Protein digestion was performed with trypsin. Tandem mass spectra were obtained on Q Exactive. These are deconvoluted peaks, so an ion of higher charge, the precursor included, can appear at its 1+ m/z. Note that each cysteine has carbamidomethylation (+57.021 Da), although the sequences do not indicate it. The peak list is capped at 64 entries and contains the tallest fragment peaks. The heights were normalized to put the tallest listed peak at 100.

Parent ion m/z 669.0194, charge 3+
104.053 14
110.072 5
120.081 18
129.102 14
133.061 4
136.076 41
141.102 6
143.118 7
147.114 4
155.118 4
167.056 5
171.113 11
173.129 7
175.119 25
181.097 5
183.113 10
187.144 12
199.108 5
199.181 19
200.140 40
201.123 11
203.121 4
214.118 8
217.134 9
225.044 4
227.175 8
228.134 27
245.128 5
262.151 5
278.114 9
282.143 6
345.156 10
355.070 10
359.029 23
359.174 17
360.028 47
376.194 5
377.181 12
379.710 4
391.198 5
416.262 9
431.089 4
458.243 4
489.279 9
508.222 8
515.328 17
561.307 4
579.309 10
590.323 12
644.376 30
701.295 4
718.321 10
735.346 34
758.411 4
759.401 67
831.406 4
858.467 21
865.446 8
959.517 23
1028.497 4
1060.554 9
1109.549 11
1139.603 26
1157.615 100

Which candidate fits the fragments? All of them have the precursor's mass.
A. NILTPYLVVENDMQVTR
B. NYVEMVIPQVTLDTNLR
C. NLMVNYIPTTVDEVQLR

Answer: C
Looking at matched b and y ions, we get 2 for A, 3 for B and 14 for C.

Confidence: 99%
Fragment annotation: 175.12 = y1 +R; 416.26 = y3 +QL; 515.33 = y4 +V; 644.38 = y5 +E; 759.40 = y6 +D; 858.47 = y7 +V; 959.52 = y8 +T; 1060.55 = y9 +T; 1157.62 = y10 +P; 579.31 = y10^2+; 228.13 = b2 +NL; 359.17 = b3 +M; 458.24 = b4 +V; 735.35 = b6 +NY; 1139.60 = y10-H2O; 718.32 = b6-NH3; 831.41 = b7-NH3; 200.14 = a2; 171.11 = internal-PT-CO; 173.13 = internal-TV-CO; 181.10 = internal-PT-H2O; 183.11 = internal-TV-H2O; 199.11 = internal-PT; 201.12 = internal-TV; 214.12 = internal-VN; 278.11 = internal-NY; 345.16 = internal-MVN; 377.18 = internal-VNY; 391.20 = internal-NYI; 508.22 = internal-MVNY; 104.05 = Imm-M; 136.08 = Imm-Y